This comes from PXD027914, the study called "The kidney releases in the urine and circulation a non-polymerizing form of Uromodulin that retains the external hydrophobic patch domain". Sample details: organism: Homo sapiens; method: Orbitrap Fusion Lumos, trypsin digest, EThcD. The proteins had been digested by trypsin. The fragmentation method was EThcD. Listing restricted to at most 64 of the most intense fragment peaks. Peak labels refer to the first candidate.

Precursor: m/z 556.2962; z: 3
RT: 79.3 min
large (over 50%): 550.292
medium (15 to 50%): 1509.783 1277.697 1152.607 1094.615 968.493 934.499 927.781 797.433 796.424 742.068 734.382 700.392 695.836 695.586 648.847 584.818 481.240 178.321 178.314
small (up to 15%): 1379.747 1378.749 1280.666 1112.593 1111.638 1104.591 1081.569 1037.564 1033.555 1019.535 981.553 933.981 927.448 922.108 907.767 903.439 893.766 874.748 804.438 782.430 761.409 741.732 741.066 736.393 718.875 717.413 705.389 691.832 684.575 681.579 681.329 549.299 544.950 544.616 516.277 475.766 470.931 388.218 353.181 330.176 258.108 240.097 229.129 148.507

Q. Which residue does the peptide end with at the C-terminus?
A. It is arginine (R).

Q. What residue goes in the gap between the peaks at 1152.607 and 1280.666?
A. For a gap of 128.059, the match is glutamine (Q), with residue mass 128.059.

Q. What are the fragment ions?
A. 475.766 = y8^2 | 549.299 = y9^2 +F | 584.818 = y10^2 +A | 648.847 = y11^2 +Q | 705.389 = y12^2 +L | 700.392 = z6 | 934.499 = z8 +HP | 1152.607 = z10 +AF | 1280.666 = z11 +Q | 761.409 = z13^2 +QL | 258.108 = b2 +EQ | 388.218 = c3 +EQL | 516.277 = c4 +Q | 734.382 = c6 +AF | 968.493 = c8 +HP | 1081.569 = c9 +L | 1277.697 = c11 +PV | 1378.749 = c12 +T | 1509.783 = c13 +M | 240.097 = b2-H2O | 353.181 = b3-H2O | 481.240 = b4-H2O | 550.292 = p-H2O^3 | 1379.747 = c12 M+1

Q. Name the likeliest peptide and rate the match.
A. EQLQAFHPLPVTMR
Confidence: 0.99

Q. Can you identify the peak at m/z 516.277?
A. m/z 516.277 is assigned as c4, that is, the first 4 residues (EQLQ), charge 1+.

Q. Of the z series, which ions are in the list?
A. z6, z8, z10, z11 and z13.

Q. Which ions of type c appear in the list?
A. c3, c4, c6, c8, c9, c11, c12 and c13.

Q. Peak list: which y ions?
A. y8, y9, y10, y11 and y12.